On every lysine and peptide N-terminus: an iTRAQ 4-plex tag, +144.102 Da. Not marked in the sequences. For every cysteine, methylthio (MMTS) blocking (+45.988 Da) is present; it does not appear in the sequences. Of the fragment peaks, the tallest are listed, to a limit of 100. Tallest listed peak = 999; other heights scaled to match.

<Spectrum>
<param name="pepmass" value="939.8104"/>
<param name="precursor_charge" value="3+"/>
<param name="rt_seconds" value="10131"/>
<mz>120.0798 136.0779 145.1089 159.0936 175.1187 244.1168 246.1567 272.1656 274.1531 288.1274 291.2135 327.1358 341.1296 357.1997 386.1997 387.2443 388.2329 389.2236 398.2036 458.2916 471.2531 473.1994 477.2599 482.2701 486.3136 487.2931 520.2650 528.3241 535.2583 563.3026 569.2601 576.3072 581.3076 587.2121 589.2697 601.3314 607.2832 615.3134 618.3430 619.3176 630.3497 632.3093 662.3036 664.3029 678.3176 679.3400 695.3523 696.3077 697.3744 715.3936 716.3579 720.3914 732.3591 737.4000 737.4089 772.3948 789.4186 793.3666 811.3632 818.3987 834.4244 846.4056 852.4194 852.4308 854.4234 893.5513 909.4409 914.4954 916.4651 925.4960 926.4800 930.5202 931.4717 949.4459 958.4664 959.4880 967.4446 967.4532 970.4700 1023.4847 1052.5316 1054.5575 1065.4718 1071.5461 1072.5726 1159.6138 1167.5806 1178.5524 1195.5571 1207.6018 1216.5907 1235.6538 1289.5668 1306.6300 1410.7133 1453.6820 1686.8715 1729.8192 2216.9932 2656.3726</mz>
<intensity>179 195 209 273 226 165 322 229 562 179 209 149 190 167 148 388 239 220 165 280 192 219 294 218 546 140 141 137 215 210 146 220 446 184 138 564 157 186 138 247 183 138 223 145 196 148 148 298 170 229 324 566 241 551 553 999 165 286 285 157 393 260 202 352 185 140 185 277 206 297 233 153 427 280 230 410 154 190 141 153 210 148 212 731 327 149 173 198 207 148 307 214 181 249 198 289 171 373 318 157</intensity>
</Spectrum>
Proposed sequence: ELVDNGWLYLFQIDDDGSVYRR, very strong
PTMs: only the fixed ones | Monoisotopic mass: 2816.3891 Da | Precursor mass error: +7.2 ppm | Share of listed intensity explained: 37% | Cleavages seen: 11 of 21 | Protein: Probable inorganic carbon transporter subunit DabA (dabA, B5ERS0) | Order taken from the database: L2-V3, N5-G6, Y9-Q12, I13-D14, G17-R21
Ion assignments: 120.0798 is imm. F, 136.0779 is imm. Y, 145.1089 is cleaved tag, 159.0936 is imm. W, 175.1187 is y1, 246.1567 is a1, 274.1531 is b1, 477.2599 is y3-NH3, 486.3136 is b3, 601.3314 is b4, 697.3744 is b5-H2O, 720.3914 is y6-NH3, 737.4089 is y6, 772.3948 is b6, 834.4244 is y7-H2O, 852.4308 is y7, 949.4459 is y8-H2O, 958.4664 is b7, 967.4532 is y8, 1065.4718 is y9-NH3, 1071.5461 is b8, 1178.5524 is y10-NH3, 1195.5571 is y10, 1216.5907 is b9-H2O, 1453.6820 is y12-NH3, 1729.8192 is y14-NH3

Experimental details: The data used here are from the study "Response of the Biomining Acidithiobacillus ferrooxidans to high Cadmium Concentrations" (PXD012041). The sample analysed here came from Acidithiobacillus ferrooxidans ATCC 53993. Conditions of this sample: strain: ATCC 53993; material: cells; itraq mix: control (114), adapted to 100 mM CdSO4 (115), 60 min shock in 75 mM CdSO4 (116). Protease for the digest: trypsin. Mass spectrometer used: TripleTOF 5600.